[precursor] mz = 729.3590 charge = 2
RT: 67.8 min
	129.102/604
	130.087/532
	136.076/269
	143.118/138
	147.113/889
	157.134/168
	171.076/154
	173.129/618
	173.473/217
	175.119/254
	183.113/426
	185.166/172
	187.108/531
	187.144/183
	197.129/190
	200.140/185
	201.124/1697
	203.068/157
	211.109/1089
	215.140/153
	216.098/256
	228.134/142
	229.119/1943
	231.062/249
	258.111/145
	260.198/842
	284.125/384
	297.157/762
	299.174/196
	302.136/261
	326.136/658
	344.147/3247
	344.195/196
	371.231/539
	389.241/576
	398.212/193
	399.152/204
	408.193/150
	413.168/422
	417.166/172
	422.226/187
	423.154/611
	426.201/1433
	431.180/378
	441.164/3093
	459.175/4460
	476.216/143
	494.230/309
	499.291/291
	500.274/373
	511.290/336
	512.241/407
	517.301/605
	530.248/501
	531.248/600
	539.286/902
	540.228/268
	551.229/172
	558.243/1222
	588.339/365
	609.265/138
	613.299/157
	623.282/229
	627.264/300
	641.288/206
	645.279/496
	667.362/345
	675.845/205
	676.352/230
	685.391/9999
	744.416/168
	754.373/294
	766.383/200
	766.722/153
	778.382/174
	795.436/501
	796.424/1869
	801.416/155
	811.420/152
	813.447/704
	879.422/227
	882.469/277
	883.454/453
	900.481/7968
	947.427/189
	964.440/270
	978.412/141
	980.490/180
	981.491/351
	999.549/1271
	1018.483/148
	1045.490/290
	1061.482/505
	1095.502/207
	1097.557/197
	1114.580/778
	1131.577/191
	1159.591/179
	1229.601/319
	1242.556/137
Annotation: y6 685.391 | y8 900.481 | b4 459.175 | b3 344.147 | b4-18 441.164 | b2 229.119 | y7-17 796.424 | a2 201.124 | internal PAQE 426.201 | y9 999.549 | b5 558.243 | b2-18 211.109 | internal PAQEL 539.286 | y1 147.113 | y2 260.198 | y10 1114.580 | internal QPA 297.157 | y7 813.447 | b3-18 326.136 | y4 517.301 | y1-18 129.102 | y3 389.241 | y3-18 371.231 | y1-17 130.087 | internal VS 187.108 | a5 530.248 | y7-18 795.436 | b6 645.279 | y8-17 883.454 | internal DVS-18 284.125 | a4 431.180 | y9^2 500.274 | y5 588.339 | y11 1229.601 | b6-18 627.264 | y4-18 499.291 | y8-18 882.469 | b5-18 540.228 | internal DVS 302.136 | internal SQ 216.098 | internal DD 231.062 | y10-17 1097.557 | internal DDVS 417.166 | internal DD-28 203.068 | internal QE 258.111
Best match: (fo)-SLDDVSQPAQELK, 80% / S(fo)LDDVSQPAQELK, 10%
The peaks do not settle the modification site.
Measured neutral mass: 1456.703 Da

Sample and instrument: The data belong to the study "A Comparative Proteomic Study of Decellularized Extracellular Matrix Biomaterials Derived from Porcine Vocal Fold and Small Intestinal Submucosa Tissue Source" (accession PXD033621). In terms of species, the sample is from Sus scrofa. The sample: material: vocal fold; treatment: decellularized. Proteolysis was carried out with trypsin. Spectrometer: Orbitrap Fusion.